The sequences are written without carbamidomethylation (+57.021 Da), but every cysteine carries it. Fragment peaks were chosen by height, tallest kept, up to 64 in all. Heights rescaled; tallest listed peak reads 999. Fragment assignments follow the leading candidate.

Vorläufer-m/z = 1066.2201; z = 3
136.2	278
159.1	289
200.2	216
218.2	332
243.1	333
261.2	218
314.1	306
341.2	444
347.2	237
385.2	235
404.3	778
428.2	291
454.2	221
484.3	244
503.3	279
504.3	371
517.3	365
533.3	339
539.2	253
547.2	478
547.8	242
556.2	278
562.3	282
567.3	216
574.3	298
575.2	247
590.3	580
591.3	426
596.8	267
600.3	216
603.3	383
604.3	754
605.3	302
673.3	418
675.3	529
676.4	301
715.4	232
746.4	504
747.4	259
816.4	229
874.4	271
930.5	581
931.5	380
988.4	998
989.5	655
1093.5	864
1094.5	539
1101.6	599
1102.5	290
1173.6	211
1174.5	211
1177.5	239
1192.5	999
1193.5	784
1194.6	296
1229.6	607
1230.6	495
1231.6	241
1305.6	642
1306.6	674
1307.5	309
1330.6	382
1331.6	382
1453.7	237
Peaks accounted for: y2+ +AK = 218.2, y3+ +W = 404.3, y4+ +L = 517.3, y5+ +S = 604.3, y6+ +A = 675.3, y7+ +A = 746.4, y8+ +Q = 874.4, y9+ +N = 988.4, y10+ +I = 1101.6, y12+ +GA = 1229.6, y13+ +T = 1330.6, b5+ = 503.3, b6+ +S = 590.3, b8+ +PE = 816.4, b9+ +N = 930.5, b10+ +Y = 1093.5, b10++ = 547.2, b11+ +V = 1192.5, b11++ = 596.8, b12+ +I = 1305.6, y2-H2O+ = 200.2, b11-H2O+ = 1174.5, a3+ = 347.2, a6+ = 562.3, Imm-Y = 136.2, Imm-W = 159.1, y5+ isotope = 605.3, y6+ isotope = 676.4, y7+ isotope = 747.4, b9+ isotope = 931.5, y9+ isotope = 989.5, b10+ isotope = 1094.5, y10+ isotope = 1102.5, b11+ isotope = 1193.5, y12+ isotope = 1230.6, y13+ isotope = 1331.6
Candidate: KFVGASPENYVIFAQNTTGAINQAASLWAK (prob. 0.99)
Modifications: none
Mass error: +1.0 ppm
Bonds covered: 18 of 29
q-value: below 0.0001
Protein match: Aminotransferase, class V (Tery_0201, Q119Y4)
Organism: Trichodesmium erythraeum
Observed mass: 3195.638 Da
Stretches of unproven order: K1-A5, P7-E8, F13-T17, G19-A20, A29-K30

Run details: The sample comes from Trichodesmium erythraeum IMS101. Sample conditions: strain: IMS101. Proteins were digested with trypsin. Measured on Orbitrap Fusion. MS2 resolution: low (0.5 m/z tolerance).